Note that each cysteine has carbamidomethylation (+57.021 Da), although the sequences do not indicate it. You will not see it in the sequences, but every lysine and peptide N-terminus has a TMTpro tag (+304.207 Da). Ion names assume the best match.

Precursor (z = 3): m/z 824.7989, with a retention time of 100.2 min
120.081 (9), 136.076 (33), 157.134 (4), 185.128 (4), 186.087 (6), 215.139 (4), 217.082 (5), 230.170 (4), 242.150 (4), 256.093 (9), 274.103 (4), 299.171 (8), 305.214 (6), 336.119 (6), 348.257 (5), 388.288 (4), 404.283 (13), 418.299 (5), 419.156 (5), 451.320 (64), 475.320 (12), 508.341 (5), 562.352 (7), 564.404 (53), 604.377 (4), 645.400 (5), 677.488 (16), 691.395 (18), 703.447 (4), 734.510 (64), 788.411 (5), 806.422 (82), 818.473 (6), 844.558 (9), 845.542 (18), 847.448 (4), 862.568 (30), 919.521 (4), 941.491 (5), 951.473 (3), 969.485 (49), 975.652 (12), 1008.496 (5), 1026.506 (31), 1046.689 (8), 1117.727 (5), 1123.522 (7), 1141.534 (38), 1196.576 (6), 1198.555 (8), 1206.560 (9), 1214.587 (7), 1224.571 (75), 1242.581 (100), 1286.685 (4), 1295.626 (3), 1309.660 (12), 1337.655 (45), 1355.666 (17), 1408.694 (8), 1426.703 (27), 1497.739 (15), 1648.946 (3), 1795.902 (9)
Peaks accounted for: 451.320 = y1 | 564.404 = y2 | 677.488 = y3 | 734.510 = y4 | 862.568 = y5 | 975.652 = y6 | 1046.689 = y7 | 1117.727 = y8 | 404.283 = b1 | 475.320 = b2 | 562.352 = b3 | 691.395 = b4 | 806.422 = b5 | 969.485 = b6 | 1026.506 = b7 | 1141.534 = b8 | 1242.581 = b9 | 1355.666 = b10 | 1426.703 = b11 | 1497.739 = b12 | 1795.902 = b15 | 845.542 = y5-NH3 | 1648.946 = y13-H2O | 788.411 = b5-H2O | 951.473 = b6-H2O | 1008.496 = b7-H2O | 1123.522 = b8-H2O | 1224.571 = b9-H2O | 1337.655 = b10-H2O | 1408.694 = b11-H2O | 941.491 = a6 | 1214.587 = a9 | 157.134 = internal LA-CO | 185.128 = internal LA | 186.087 = internal QG | 215.139 = internal TL | 217.082 = internal SE | 242.150 = internal IQ | 256.093 = internal GDT-H2O | 274.103 = internal GDT | 299.171 = internal IQG | 336.119 = internal DYG | 136.076 = Imm-Y | 305.214 = cleaved tag
Leading candidate: VASEDYGDTLAAIQGLLK
Certainty: 99%
Modified residues: only the fixed ones
Precursor mass error: -0.8 ppm
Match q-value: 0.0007
Neutral mass: 2471.375 Da
Cleavage: one end was not made by the enzyme
Order not shown by the fragments: none

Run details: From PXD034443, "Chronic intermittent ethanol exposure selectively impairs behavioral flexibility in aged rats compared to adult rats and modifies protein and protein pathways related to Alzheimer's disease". Species: Rattus norvegicus. Recorded for this sample: material: hippocampus; time: aged (70 weeks old at start); tmt mix: ethanol gavage and water gavage rats; fraction: 8. Proteins were cut into peptides with trypsin. The spectra were recorded on Q Exactive HF.